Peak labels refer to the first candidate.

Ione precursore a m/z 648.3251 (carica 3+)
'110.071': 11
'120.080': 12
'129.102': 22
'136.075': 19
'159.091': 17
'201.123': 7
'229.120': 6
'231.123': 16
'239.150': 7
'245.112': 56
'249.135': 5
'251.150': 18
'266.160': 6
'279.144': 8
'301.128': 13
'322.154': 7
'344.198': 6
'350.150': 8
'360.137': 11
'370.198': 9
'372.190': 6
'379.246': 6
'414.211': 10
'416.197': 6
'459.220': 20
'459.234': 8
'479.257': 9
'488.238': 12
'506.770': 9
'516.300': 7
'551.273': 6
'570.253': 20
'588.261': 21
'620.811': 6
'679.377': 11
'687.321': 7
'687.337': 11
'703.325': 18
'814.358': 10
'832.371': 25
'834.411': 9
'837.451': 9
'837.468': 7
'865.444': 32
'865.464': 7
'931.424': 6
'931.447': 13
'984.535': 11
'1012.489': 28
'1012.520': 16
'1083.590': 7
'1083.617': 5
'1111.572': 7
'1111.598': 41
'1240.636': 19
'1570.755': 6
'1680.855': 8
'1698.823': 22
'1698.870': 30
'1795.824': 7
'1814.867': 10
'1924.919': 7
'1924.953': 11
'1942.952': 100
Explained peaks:
y2	245.112
y3	360.137
y4	488.238
y6	703.325
y7	832.371
y8	931.447
y14	1814.867
b2	266.160
b3	379.246
b4	516.300
b5	679.377
b6	865.444
b7	1012.520
b7^2	506.770
b8	1111.572
b9	1240.636
b9^2	620.811
b13	1698.823
b14	1795.824
y7-18	814.358
b2-17	249.135
b13-18	1680.855
a6	837.451
a8	1083.590
precursor	1942.952
int(VE-28)	201.123
int(VE)	229.120
int(HL)	251.150
int(HY)	301.128
int(YW-28)	322.154
int(SQK)	344.198
int(YW)	350.150
int(QKD)	372.190
int(LHY)	414.211
int(SQKD)	459.220
int(HLHY)	551.273
imm(H)	110.071
imm(F)	120.080
imm(Y)	136.075
imm(W)	159.091
Peptide: KHLHYWFVESQKDPE
Confidence: 99%
Mods: none
Formula: C91H127N23O25
Error: +8.3 ppm
Matched intensity: 66%
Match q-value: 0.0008
Precursor neutral mass: 1941.953 Da
Residues whose order the peaks leave open: S10-Q11

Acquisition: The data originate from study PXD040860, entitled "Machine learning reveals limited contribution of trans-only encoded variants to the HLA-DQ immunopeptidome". Source species: Homo sapiens. HLA-DQ-bound peptides were purified with an HLA-DQ-specific antibody from 16 HLA-homozygous B lymphoblastoid cell lines covering 14 frequent HLA-DQ molecules. The data were used to train and evaluate a peptide presentation predictor and to test whether trans-only HLA-DQ alpha/beta variants contribute to the HLA-DQ immunopeptidome. Each cell line's eluate was fractionated by reversed-phase HPLC, and each fraction was run separately. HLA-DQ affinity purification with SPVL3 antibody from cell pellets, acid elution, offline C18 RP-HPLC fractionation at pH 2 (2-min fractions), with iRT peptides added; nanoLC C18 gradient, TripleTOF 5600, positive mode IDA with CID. Sample conditions: run type: fraction series; strain: IHW09061; material: HLA-homozygous B lymphoblastoid cells; medium: RPMI with 15% fetal bovine serum and sodium pyruvate; extract: HLA-DQ-bound peptides (SPVL3 antibody affinity eluate); fraction: RP-HPLC fraction 21. Prep note: protease digestion skipped. Note that the instrument was TripleTOF 5600.